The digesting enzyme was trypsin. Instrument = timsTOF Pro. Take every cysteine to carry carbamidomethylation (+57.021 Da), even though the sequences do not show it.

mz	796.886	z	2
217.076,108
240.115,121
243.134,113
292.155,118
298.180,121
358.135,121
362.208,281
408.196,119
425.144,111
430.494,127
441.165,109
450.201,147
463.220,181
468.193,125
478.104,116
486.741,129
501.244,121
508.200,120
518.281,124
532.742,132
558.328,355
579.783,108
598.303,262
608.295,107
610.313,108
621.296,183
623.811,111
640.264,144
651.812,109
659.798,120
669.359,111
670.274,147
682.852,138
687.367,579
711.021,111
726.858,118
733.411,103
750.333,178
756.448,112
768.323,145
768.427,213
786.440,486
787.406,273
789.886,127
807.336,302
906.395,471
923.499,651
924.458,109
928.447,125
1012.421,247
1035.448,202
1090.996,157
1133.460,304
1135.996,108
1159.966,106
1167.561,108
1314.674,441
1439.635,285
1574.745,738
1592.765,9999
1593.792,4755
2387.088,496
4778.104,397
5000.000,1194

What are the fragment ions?
362.208 [y4], 558.328 [y6], 659.798 [b11++], 669.359 [y7-H2O], 670.274 [b5], 687.367 [y7], 768.427 [y8-H2O], 786.440 [y8], 807.336 [b6], 906.395 [b7], 923.499 [y9], 1035.448 [b8], 1314.674 [y12], 1592.765 [p]

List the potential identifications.
YDVYEHVEPVSAGK
Estimated confidence: 99%
Could also be: nothing close

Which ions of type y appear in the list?
y4, y6, y7, y8, y9 and y12.

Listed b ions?
b5, b6, b7, b8 and b11.

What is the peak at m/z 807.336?
m/z 807.336 is identified as b6, representing the first 6 residues (YDVYEH), charge 1+.